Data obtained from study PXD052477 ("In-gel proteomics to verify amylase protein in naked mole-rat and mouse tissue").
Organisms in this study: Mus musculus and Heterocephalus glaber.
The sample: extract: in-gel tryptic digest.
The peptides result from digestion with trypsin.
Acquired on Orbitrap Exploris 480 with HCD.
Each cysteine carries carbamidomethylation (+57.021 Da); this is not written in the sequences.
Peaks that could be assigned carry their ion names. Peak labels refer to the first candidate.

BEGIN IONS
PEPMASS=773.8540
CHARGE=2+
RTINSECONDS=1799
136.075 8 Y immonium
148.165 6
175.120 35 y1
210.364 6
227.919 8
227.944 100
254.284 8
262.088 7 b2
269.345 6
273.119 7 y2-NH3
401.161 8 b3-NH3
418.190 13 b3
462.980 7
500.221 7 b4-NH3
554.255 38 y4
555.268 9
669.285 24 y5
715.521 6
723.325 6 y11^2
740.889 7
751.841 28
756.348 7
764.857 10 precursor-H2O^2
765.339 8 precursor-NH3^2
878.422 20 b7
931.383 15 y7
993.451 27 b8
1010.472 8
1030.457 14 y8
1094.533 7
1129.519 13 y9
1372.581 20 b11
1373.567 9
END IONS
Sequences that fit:
- TCRVVFDDTYDR, high
Mods: only the fixed ones
Cleavages seen: 8 of 11
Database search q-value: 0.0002